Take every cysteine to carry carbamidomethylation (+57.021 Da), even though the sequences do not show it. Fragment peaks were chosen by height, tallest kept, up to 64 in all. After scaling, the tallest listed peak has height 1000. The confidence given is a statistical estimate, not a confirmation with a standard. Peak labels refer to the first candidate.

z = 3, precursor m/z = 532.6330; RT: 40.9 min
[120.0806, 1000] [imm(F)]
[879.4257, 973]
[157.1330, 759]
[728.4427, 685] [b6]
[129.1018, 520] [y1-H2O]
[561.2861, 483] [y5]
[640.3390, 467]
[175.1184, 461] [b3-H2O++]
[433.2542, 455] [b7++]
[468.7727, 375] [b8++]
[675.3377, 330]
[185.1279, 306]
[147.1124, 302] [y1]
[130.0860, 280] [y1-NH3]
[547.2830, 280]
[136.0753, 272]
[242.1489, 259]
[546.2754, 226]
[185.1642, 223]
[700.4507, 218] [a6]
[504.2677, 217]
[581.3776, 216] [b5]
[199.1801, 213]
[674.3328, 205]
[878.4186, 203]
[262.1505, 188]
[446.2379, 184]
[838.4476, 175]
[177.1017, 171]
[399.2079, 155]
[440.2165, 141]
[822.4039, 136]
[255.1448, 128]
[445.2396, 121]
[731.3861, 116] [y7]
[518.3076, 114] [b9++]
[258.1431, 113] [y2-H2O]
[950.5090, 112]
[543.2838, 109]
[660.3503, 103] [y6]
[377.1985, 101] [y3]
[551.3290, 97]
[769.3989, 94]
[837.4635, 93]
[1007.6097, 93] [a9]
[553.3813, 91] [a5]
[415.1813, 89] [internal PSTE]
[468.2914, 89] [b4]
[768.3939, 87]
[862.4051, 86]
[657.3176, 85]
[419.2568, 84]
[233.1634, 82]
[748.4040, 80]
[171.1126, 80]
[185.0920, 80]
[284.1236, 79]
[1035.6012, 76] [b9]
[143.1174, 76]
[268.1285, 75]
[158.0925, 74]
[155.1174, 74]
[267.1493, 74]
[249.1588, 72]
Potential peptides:
#1 RPLTLFHAVPSTEK: 0.99
Molecular formula: C73H118N20O20 | Calculated mass: 1594.8831 Da | Intensity explained: 43% | Organism: Mus musculus | Observed mass: 1594.877 Da
Looks chimeric with: ALGFQFHSR, 2+, precursor 531.78. Ions: b2 185.1279, b3 242.1489, y2 262.1505, y3 399.2079, y4 546.2754, y5 674.3328, y7 878.4186

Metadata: In terms of species, the sample is from Mus musculus. Enzyme used for proteolysis: trypsin. Fragmentation: HCD; instrument: Q Exactive HF.